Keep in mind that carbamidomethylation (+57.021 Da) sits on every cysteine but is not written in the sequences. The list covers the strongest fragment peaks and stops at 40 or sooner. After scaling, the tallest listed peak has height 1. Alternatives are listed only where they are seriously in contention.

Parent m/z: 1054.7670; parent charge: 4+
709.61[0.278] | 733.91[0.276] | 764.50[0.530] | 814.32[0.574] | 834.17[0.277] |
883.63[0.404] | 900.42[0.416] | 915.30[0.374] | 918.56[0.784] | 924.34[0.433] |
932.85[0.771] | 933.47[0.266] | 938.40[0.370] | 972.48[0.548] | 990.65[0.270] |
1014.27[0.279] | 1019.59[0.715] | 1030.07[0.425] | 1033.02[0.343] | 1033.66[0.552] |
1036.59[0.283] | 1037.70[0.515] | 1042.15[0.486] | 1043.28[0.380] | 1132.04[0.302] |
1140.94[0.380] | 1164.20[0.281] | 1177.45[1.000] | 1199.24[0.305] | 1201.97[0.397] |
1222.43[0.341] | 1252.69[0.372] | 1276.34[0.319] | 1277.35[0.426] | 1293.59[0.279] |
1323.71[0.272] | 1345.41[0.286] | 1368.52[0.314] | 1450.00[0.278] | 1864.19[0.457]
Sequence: NIVTEYQDALR[Label:13C(6)15N(4)]DVVATGVQNGVPTPGFSSSINYYDSYR[Label:13C(6)15N(4)]
Probability correct: 60%
Competing matches: none found
Neutral mass: 4215.039 Da
Peak assignments:
- b13++, 764.50
- b14++, 814.32
- b16++, 900.42
- y7, 990.65
- b19++, 1042.15
- b22++, 1177.45
- b24++, 1276.34
- y10, 1277.35
- y25++, 1345.41

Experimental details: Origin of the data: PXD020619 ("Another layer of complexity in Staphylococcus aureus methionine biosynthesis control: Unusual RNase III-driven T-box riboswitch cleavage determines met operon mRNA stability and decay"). The origin of the sample is Staphylococcus aureus subsp. aureus str. Newman. Peptides were generated by digestion with trypsin. Ions fragmented via CID. Fragment m/z values are accurate only to about 0.5.